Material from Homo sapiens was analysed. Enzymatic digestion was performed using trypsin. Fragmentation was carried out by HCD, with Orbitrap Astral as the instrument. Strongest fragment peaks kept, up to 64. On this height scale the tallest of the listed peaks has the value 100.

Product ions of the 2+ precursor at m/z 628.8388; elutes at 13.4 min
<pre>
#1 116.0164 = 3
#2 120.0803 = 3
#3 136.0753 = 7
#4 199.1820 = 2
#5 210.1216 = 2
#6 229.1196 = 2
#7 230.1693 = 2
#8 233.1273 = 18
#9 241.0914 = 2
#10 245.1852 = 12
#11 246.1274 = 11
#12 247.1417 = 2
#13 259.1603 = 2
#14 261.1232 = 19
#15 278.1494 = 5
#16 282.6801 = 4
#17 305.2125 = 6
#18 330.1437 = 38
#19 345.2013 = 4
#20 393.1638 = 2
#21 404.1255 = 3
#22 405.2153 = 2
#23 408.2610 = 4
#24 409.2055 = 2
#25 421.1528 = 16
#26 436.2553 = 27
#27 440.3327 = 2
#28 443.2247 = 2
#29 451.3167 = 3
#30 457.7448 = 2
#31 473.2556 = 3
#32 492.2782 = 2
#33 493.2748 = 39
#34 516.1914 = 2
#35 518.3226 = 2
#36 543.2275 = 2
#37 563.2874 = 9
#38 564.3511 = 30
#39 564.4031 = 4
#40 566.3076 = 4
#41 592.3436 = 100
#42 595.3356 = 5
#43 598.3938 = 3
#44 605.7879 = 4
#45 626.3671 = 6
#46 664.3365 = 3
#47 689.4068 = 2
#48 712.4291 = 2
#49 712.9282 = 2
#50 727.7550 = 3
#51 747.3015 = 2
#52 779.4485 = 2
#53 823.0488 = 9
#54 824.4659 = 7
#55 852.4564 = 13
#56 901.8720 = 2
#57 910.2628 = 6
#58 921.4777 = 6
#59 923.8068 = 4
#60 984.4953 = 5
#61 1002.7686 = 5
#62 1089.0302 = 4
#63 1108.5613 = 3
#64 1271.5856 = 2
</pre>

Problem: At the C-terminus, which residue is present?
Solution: L/I = leucine or isoleucine.

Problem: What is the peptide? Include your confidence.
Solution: [+304.2071]-MGVPYC[+57.0215]II (98%)

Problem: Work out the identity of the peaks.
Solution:
ion	m/z
y2	245.1852
y3	405.2153
b1	436.2553
b2	493.2748
b3	592.3436
b5	852.4564
a1	408.2610
a3	564.3511
a5	824.4659
int. PY-CO	233.1273
int. PY	261.1232
int. PYC[+57.0215]	421.1528
Y immonium	136.0753
whole tag	305.2125

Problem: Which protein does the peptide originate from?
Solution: Large ribosomal subunit protein eL8 (RPL7A, P62424), residues 177 to 184.